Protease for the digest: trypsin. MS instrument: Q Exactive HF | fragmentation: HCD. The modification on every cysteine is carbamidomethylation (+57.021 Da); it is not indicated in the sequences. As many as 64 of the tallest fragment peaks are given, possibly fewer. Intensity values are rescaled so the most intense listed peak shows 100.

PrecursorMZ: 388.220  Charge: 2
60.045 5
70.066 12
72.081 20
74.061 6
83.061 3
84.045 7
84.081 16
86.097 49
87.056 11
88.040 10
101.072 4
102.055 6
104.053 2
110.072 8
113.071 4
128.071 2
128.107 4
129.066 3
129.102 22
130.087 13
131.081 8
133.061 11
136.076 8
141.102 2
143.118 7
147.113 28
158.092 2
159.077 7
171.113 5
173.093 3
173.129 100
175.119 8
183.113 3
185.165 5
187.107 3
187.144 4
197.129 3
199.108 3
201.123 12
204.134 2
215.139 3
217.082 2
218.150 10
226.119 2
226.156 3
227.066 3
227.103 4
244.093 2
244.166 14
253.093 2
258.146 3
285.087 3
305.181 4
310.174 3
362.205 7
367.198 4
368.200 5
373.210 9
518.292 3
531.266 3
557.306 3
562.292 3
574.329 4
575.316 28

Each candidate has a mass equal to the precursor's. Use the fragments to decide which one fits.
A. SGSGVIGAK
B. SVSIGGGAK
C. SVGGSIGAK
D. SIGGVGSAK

Option D.

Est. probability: 99%
Peak assignments:
  60.045 a1
  72.081 imm(V)
  84.081 imm(K-NH3)
  86.097 imm(L/I)
  129.102 y1-H2O
  130.087 y1-NH3
  131.081 internal-SA-CO
  143.118 internal-IG-CO
  147.113 y1
  159.077 internal-SA
  171.113 internal-IG
  173.093 y4-NH3²⁺
  173.129 a2
  183.113 b2-H2O
  201.123 b2
  218.150 y2
  258.146 b3
  305.181 y3
  362.205 y4
  518.292 y6
  557.306 y7-H2O
  575.316 y7